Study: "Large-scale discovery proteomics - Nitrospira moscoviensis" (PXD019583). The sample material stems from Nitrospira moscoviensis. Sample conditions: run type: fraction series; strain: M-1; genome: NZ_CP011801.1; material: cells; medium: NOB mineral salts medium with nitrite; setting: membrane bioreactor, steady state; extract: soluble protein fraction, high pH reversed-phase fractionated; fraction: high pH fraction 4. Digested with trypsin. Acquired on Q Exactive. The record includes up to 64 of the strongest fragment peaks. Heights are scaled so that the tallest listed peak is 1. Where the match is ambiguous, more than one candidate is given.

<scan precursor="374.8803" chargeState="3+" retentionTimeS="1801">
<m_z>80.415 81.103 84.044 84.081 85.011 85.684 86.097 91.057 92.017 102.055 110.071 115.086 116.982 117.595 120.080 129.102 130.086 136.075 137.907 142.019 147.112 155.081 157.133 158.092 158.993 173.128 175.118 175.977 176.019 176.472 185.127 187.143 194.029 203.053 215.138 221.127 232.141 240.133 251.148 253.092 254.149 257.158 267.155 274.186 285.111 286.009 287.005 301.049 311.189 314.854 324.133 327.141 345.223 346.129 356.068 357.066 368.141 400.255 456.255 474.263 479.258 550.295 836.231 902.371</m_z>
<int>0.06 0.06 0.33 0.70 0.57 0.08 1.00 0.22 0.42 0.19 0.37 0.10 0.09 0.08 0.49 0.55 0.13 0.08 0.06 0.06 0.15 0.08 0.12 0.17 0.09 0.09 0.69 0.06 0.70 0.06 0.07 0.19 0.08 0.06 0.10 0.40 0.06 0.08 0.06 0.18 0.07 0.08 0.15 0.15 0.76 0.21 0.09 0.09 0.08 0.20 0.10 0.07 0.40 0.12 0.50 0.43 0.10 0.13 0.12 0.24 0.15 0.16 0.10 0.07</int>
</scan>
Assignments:
* 175.118 = y1
* 274.186 = y2
* 345.223 = y3
* 474.263 = y4
* 479.258 = b4
* 240.133 = b4++
* 550.295 = b5
* 158.092 = y1-NH3
* 257.158 = y2-NH3
* 456.255 = y4-H2O
* 84.044 = Imm-E-H2O
* 86.097 = Imm-L/I
* 102.055 = Imm-E
* 110.071 = Imm-H
Leading candidate: LLHDAVEAVR
Assignment confidence: confident
Next best: none in contention
PTMs: none | Chemical formula: C49H83N15O15 | Calculated mass: 1121.6193 Da | Error: -0.2 ppm | Matched intensity: 30% | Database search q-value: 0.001 | Protein's organism: Nitrospira moscoviensis | Neutral mass: 1121.619 Da | Order not fixed by the main ion series: L1-D4